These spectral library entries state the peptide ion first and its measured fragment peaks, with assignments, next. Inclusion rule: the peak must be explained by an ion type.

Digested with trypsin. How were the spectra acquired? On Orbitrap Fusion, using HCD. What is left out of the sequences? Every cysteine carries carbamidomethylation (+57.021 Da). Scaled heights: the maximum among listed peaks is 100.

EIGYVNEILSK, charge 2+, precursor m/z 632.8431
129.102 Th, 38 "y1-H2O+"
130.086 Th, 15 "y1-NH3+"
136.075 Th, 100 "imm Y"
147.112 Th, 30 "y1+"
215.138 Th, 86 "a2+"
225.122 Th, 15 "b2-H2O+"
234.144 Th, 21 "y2+"
243.133 Th, 26 "b2+"
300.154 Th, 20 "b3+"
347.227 Th, 16 "y3+"
703.395 Th, 38 "y6+"
802.458 Th, 64 "y7+"
1022.546 Th, 45 "y9+"
How sure: very strong